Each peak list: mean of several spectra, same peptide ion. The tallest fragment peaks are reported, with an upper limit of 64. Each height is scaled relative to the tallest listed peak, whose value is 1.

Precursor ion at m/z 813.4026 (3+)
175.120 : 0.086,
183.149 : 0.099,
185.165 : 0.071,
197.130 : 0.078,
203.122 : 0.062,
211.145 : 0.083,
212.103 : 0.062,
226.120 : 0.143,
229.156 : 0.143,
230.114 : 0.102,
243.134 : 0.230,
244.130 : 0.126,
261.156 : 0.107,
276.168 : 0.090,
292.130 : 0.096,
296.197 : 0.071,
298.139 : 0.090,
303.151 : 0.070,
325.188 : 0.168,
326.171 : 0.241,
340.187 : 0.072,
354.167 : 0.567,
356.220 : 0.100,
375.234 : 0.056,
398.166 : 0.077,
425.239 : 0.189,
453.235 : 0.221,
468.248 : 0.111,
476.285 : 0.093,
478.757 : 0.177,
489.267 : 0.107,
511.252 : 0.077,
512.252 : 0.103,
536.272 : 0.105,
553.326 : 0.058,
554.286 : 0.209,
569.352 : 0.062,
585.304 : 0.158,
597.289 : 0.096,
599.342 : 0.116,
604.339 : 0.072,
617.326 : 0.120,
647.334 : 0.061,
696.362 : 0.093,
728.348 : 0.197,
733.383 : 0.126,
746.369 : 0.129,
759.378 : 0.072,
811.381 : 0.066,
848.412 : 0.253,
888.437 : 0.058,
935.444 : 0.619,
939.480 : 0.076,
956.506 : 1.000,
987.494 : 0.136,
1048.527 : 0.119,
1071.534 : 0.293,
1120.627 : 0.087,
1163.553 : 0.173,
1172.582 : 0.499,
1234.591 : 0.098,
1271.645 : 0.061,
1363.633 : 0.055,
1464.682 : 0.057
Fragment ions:
y1	175.12
y2	276.17
y3	375.23
y4	476.29
y5	604.34
y6	733.38
y7	848.41
y8	935.44
y9	1048.53
y10	1163.55
y11	1234.59
y12	1363.63
y13	1464.68
y16^2+	888.44
b2	243.13
b3	356.22
b8-H2O	956.51
Putative peptide: ELIYQ[Oxidation]PTLTEADLSDEQTVTR (prob. 99%)
Explained intensity: 35%; Bonds covered: 16 of 20; Protein: DNA gyrase subunit B (gyrB, P0AES6); Residues: 608-628; Order not fixed by the main ion series: E1-L2, Y4-Q5, P6-L8

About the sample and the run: The sample comes from Escherichia coli. The spectra were recorded with HCD fragmentation.